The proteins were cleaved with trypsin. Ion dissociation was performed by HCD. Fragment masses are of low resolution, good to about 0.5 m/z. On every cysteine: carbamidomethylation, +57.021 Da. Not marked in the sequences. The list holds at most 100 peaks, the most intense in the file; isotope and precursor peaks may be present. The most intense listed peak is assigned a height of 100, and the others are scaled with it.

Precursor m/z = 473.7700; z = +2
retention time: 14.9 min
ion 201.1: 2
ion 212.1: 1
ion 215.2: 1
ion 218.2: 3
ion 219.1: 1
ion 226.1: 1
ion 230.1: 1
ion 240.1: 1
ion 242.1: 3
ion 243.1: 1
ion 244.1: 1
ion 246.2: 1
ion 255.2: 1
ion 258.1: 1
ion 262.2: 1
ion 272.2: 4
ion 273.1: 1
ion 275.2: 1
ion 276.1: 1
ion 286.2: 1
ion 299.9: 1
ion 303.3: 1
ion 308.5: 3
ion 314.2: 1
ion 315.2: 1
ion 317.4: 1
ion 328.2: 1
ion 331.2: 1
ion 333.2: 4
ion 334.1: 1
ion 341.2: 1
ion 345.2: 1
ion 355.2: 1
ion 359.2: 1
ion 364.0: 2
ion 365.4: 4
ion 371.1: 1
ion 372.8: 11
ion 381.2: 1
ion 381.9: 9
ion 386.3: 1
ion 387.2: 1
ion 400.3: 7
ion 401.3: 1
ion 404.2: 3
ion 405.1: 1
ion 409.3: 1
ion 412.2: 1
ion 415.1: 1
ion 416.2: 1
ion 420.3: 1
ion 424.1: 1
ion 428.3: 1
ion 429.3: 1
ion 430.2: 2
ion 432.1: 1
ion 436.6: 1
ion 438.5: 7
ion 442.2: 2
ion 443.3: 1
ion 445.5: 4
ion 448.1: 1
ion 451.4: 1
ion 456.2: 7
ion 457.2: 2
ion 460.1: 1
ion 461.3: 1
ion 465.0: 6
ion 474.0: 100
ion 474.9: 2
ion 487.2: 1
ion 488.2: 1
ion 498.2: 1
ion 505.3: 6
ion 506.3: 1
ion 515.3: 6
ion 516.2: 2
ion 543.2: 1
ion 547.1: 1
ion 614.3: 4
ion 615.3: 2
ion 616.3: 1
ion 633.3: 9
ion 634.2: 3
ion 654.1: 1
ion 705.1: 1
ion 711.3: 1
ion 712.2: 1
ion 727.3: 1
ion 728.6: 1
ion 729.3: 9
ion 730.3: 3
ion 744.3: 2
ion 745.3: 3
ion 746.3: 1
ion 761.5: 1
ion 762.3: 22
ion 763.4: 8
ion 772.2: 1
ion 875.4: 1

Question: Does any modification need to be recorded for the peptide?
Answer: The answer is no.

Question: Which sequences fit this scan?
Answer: AIEQTTKR
Probability: 99%

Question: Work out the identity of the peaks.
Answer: y2 (303.3); b3 (314.2); y6 2+ (381.9); y3 (404.2); y3 13C (405.1); b4-H2O (424.1); y7 2+ (438.5); b4 (442.2); p-H2O 2+ (465.0); y4-H2O (487.2); y4-H2O 13C (488.2); y4 (505.3); y4 13C (506.3); y5 (633.3); y5 13C (634.2); y6-NH3 (745.3); y6-NH3 13C (746.3); y6 (762.3); y6 13C (763.4); y7 (875.4)

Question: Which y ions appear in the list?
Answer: y2, y3, y4, y5, y6 and y7.

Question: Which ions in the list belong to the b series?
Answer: b3 and b4.

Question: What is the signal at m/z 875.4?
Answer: m/z 875.4 is y7: the last 7 residues (IEQTTKR), charge 1+.

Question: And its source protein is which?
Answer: DEAD-box ATP-dependent RNA helicase CshA (cshA, P96614), residues 355 to 362.